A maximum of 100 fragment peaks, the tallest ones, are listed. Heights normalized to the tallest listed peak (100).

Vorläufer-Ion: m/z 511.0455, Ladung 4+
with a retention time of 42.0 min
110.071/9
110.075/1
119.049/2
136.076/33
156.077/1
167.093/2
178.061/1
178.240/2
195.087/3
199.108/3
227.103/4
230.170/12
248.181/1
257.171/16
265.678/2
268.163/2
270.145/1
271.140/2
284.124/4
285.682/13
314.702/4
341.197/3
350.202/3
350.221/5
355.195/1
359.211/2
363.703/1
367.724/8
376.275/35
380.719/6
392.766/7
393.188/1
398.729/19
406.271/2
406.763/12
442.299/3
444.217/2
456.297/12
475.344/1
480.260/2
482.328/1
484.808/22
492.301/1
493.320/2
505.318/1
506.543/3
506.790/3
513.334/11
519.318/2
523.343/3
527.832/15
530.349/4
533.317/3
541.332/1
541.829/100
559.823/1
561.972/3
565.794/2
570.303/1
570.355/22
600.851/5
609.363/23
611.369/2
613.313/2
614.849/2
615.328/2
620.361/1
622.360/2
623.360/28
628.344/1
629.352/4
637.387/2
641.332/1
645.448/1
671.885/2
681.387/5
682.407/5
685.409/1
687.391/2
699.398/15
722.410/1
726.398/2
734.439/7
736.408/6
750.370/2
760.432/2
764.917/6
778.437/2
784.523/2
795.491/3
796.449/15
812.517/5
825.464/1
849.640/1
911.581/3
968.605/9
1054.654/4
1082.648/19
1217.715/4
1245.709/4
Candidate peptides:
- (+229.16)-RIEAIVGNYPEGHK(+229.16), 99%
Molecular formula: C86[13C]8H151N23[15N]2O25
Mass error: +0.3 ppm
Intensity explained: 78%
Bonds covered: 11 of 13
Order taken from the database: R1-E3
What each peak is: 110.071 is immonium H, 136.076 is immonium Y, 167.093 is int GH-CO, 195.087 is int GH, 199.108 is int PE-CO, 227.103 is int PE, 230.170 is whole tag, 257.171 is y2^2, 271.140 is int VGN, 284.124 is int PEG, 285.682 is y3^2, 314.702 is b3^2, 341.197 is y4-H2O^2, 350.202 is y4^2, 350.221 is b4^2, 376.275 is y1, 398.729 is y5^2, 406.763 is b5^2, 456.297 is b6^2, 480.260 is y6^2, 482.328 is b2-NH3, 484.808 is b7^2, 506.543 is parent-H2O^4, 506.790 is parent-NH3^4, 513.334 is y2, 533.317 is b8-NH3^2, 541.829 is b8^2, 565.794 is y8^2, 570.355 is y3, 611.369 is b3-NH3, 614.849 is b9-NH3^2, 615.328 is y9^2, 623.360 is b9^2, 671.885 is b10^2, 681.387 is y4-H2O, 682.407 is b4-NH3, 699.398 is y4, 736.408 is b11^2, 764.917 is b12^2, 778.437 is y5-H2O, 784.523 is a5, 795.491 is b5-NH3, 796.449 is y5, 812.517 is b5, 911.581 is b6, 968.605 is b7, 1054.654 is a8, 1082.648 is b8, 1217.715 is a9, 1245.709 is b9

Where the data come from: The biological material was derived from Felis catus. Proteins were proteolysed with trypsin. The peptides were measured on Orbitrap Fusion Lumos.